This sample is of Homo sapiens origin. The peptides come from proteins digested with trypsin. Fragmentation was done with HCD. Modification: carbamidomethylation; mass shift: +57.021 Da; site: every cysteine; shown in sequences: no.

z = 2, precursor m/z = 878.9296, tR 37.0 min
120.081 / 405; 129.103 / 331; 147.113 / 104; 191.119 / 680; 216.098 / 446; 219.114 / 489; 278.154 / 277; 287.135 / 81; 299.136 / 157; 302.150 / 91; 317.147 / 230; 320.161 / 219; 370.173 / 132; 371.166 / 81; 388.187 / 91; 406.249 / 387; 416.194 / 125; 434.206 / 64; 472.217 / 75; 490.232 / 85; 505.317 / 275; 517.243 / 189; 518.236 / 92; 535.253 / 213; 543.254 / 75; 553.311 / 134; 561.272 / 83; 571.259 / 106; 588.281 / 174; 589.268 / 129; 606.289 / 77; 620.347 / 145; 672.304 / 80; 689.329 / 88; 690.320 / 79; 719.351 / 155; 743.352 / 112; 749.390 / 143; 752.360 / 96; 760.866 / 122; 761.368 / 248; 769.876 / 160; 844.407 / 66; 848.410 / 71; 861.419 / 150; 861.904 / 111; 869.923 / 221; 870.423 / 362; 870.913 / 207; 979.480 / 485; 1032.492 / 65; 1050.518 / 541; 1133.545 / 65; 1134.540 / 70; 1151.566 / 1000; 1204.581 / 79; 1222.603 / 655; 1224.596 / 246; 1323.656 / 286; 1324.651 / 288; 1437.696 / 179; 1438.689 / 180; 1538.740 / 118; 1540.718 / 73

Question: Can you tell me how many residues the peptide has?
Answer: The peptide is 16 residues long.

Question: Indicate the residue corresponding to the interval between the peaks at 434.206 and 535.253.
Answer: The gap amounts to 101.047; the matching residue is threonine (T) at residue mass 101.048.

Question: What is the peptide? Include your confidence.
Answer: AFTNTATATEEDVKMK
Estimated probability: 99%

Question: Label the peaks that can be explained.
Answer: 1151.566 y10; 191.119 a2; 1222.603 y11; 1050.518 y9; 219.114 b2; 979.480 y8; 216.098 int. TN; 120.081 imm. F; 406.249 y3; 870.423 parent-NH3++; 129.103 y1-H2O; 1324.651 y12 iso1; 1323.656 y12; 278.154 y2; 505.317 y4; 761.368 y14-NH3++; 317.147 int. TNT; 869.923 parent-H2O++; 320.161 b3; 535.253 b5; 517.243 b5-H2O; 1438.689 y13 iso1; 1437.696 y13; 588.281 b6-H2O; 769.876 y14++; 299.136 int. TNT-H2O; 719.351 y13++; 861.419 b9-H2O; 620.347 y5; 749.390 y6; 589.268 b6-NH3; 416.194 b4-H2O; 760.866 y14-H2O++; 1538.740 y14; 147.113 y1; 302.150 b3-H2O; 388.187 int. TNTA; 689.329 b7-H2O; 287.135 int. NTA; 606.289 b6; 1134.540 y10-NH3; 1133.545 y10-H2O; 434.206 b4

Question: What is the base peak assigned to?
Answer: m/z 1151.566 is identified as y10, representing the last 10 residues (TATEEDVKMK), charge 1+.